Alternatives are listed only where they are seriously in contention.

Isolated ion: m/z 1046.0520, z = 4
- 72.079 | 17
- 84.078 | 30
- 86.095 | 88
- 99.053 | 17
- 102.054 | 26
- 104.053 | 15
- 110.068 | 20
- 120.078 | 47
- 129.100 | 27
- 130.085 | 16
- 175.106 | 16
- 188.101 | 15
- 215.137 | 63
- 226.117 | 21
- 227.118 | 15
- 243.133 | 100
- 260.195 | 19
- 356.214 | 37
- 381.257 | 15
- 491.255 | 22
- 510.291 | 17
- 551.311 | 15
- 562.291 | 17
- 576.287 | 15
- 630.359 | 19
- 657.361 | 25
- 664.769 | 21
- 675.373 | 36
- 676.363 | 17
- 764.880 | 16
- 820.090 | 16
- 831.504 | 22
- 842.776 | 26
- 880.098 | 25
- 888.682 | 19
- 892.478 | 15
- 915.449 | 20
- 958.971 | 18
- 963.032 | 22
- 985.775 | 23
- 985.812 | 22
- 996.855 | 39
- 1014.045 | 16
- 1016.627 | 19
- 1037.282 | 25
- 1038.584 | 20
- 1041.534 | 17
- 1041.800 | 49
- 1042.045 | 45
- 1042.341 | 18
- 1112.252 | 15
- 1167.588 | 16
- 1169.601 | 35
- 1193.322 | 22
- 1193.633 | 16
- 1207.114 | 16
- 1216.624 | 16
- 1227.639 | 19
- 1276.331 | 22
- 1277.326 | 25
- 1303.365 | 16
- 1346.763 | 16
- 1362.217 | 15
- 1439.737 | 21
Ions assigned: 72.079 = imm V, 86.095 = imm L/I, 102.054 = a1, 129.100 = y1-H2O, 130.085 = y1-NH3, 215.137 = a2, 226.117 = internal-APG, 243.133 = b2, 260.195 = y2, 356.214 = b3, 657.361 = b6-H2O, 675.373 = b6, 831.504 = y7, 1016.627 = y9, 1041.534 = parent-H2O^4, 1041.800 = parent-NH3^4, 1042.045 = parent-NH3^4 isotope, 1169.601 = y32^3, 1346.763 = y13
Potential peptides:
1. ELLFTAPGALQYLSGVILFEETLYQSTAAGKPFVEVLK with a calcium ion in place of two protons (+37.947 Da) (unlocalised) (confidence 0.40)
Measured neutral mass: 4180.179 Da

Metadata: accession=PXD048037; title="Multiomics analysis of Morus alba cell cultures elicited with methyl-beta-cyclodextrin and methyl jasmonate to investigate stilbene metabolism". The biological source of the sample is Morus alba. Recorded for this sample: material: suspension culture cells; extract: total protein, phenol extraction, tryptic digest; treatment: control (unelicited); time: 24 h. enzyme=trypsin. Instrument: 6550 iFunnel Q-TOF LC/MS, CID.